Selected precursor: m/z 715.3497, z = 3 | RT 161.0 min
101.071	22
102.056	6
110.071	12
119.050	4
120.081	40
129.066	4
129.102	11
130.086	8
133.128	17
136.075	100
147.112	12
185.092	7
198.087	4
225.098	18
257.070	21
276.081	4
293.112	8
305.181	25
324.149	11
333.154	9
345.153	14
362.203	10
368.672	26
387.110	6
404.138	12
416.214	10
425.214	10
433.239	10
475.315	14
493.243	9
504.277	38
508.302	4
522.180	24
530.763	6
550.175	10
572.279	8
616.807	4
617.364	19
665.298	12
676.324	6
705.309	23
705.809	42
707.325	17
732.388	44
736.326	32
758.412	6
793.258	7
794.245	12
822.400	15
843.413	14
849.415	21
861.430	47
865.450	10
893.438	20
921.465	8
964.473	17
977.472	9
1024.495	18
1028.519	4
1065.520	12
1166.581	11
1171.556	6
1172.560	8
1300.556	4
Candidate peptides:
1. HSPAGSQALQTTAASELMSQK at M+1 85%
2. HSPAGSQALQ[Deamidated]TTAASELMSQK 5%
The 1 Da shift has two readings: isotope or deamidation.
PTMs: none; Molecular formula: C88H147N27O33S; Calculated monoisotopic mass: 2142.0375 Da; Organism: Homo sapiens; Measured neutral mass: 2143.027 Da (M+1 peak); Residues whose order the peaks leave open: H1-S2, P3-Q7, S15-L17, S19-Q20
Labelled peaks for the leading candidate:
b8++	368.672
immonium Q	101.071
b9	849.415
y8	893.438
b2	225.098
y9	964.473
y7	822.400
y10	1065.520
immonium H	110.071
b7	665.298
y1	147.112
y1-H2O	129.102
b7-H2O++	324.149
b9++	425.214
y3	362.203
y4	493.243
b10	977.472
b7++	333.154
y1-NH3	130.086
immonium E	102.056
b11-H2O++	530.763
b13-H2O++	616.807

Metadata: The analysed material came from Homo sapiens. Experimental condition: strain: HCT116; material: cells; medium: SILAC RPMI 1640 with dialysed fetal bovine serum; method: triple SILAC, Q Exactive DDA Top12 proteome. Digestion of the proteins employed trypsin. Fragmentation used: HCD.